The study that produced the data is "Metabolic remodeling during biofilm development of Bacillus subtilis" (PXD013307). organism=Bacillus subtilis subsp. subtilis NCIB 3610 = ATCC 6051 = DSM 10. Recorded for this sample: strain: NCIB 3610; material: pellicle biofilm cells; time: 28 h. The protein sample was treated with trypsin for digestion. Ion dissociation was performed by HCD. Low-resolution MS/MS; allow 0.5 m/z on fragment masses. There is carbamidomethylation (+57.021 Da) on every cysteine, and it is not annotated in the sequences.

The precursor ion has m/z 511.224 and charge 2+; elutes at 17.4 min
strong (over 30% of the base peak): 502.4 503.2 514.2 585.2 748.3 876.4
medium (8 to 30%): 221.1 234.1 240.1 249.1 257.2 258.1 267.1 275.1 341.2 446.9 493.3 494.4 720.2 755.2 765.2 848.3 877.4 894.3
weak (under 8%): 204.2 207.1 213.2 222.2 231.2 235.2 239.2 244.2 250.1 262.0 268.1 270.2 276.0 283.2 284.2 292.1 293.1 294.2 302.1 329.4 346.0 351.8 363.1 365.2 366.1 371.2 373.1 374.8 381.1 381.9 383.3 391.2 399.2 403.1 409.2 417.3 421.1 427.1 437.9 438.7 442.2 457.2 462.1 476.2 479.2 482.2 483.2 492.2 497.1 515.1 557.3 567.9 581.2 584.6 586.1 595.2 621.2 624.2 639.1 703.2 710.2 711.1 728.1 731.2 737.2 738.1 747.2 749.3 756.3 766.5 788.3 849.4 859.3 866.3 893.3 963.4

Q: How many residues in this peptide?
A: It contains 8 residues.

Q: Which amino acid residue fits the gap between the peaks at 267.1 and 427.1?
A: Delta = 160.0; match: cysteine (C) with carbamidomethylation (residue mass 160.0).

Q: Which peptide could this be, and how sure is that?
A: EHCTEAFK
Match confidence: near certain, 99%
Competing matches: nothing close

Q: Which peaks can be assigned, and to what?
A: a2 (239.2); b2-H2O (249.1); b2 (267.1); y2 (294.2); y3 (365.2); y3 isotope (366.1); a3 (399.2); b3-H2O (409.2); b3 (427.1); y7++ (446.9); y4 (494.4); prec-H2O++ (502.4); prec-NH3++ (503.2); y6 (755.2); y6 isotope (756.3)

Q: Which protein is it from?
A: Plipastatin synthase subunit C (ppsC, P39847), residues 102 to 109.

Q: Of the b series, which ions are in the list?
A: b2 and b3.